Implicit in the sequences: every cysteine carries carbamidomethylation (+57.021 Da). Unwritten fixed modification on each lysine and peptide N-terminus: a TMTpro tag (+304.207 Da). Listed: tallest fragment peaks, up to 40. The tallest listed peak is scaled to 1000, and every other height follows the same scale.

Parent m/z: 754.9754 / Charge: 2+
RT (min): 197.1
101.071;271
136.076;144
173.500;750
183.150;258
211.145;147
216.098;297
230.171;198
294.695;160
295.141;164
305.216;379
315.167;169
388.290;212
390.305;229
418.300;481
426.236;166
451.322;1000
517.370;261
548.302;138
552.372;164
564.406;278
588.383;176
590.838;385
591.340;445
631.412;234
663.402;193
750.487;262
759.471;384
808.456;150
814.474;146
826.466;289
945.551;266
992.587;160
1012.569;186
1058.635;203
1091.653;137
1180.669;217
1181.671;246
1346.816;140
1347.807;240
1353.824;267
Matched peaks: 101.071: immonium Q, 305.216: whole tag, 390.305: a1, 418.300: b1, 451.322: y1, 517.370: b2, 564.406: y2, 631.412: b3, 750.487: y3, 759.471: b4, 945.551: b5, 992.587: y5, 1058.635: b6, 1091.653: y6
Match: LVNQWIK, probability 0.99
Chemical formula: C59[13C]14H119N13[15N]4O16
Calculated monoisotopic mass: 1507.9372 Da
Error: -0.6 ppm
Matched intensity: 43%
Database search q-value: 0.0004
From protein: DNA mismatch repair protein Msh2 (Msh2, P43247)
Protein's organism: Mus musculus
Residues the ladder does not order: none

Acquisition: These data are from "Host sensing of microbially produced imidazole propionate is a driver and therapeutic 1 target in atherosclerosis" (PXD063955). Source species: Mus musculus. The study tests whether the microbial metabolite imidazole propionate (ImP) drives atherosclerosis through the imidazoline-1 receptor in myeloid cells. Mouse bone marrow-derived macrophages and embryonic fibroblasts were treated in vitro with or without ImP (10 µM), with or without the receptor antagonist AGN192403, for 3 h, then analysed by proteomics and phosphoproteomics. The digesting enzyme was trypsin. Peptides were fragmented with HCD and the spectra were recorded on Orbitrap Fusion.